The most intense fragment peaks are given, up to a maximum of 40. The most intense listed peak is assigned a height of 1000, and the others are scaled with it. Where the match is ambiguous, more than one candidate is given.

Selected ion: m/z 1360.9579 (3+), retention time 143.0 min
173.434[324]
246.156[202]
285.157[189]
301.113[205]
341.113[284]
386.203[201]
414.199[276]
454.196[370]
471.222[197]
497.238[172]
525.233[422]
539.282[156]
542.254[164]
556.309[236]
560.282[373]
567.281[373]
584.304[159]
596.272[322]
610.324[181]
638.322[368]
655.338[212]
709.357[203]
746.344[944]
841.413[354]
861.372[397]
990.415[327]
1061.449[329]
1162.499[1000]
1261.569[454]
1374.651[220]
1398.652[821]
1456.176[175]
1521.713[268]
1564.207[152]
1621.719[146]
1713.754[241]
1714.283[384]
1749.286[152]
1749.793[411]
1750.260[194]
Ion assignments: y2+ at 246.156; b3+ at 285.157; internal GNE at 301.113; a4+ at 386.203; b4+ at 414.199; b5-NH3+ at 454.196; b5+ at 471.222; a6+ at 556.309; y6+ at 560.282; b6-NH3+ at 567.281; b6+ at 584.304; b7-NH3+ at 638.322; b7+ at 655.338; b8-NH3+ at 709.357; y8+ at 746.344; b9+ at 841.413; y9+ at 861.372; y10+ at 990.415; y11+ at 1061.449; y12+ at 1162.499; y13+ at 1261.569; y14+ at 1374.651; y26++ at 1398.652; y27++ at 1456.176; y15+ at 1521.713; y29++ at 1564.207; y32++ at 1713.754; y33++ at 1749.286; y33++ 13C at 1749.793
Likeliest peptide: IGNEGLAADLTDDPDTEEALKEFDFLVTAEDGEGAGEAR, high, 99%
Modified residues: none | Formula: C173H266N44O70 | Monoisotopic mass: 4079.8607 Da | Intensity explained: 78% | Cleavages seen: 19 of 38 | Protein match: Striatin-3 (STRN3, Q13033) | Location: 283-321 | Protein's organism: Homo sapiens | Stretches of unproven order: I1-N3, A8-D9, T11-D12, P14-D24, G32-E33, G34-E37, A38-R39

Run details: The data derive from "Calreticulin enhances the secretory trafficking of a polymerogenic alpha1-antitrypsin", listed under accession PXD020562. Organism(s): Homo sapiens. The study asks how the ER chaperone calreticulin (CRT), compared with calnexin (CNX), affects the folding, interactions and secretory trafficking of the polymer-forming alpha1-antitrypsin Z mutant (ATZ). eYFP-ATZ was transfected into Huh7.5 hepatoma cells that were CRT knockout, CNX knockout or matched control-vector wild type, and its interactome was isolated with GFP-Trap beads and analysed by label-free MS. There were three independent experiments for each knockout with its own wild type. Experimental condition: strain: Huh7.5; material: hepatoma cells; treatment: transfected with eYFP-ATZ; extract: GFP-Trap pull-down of eYFP-ATZ. Protein cleavage by trypsin. The experiment used HCD for fragmentation.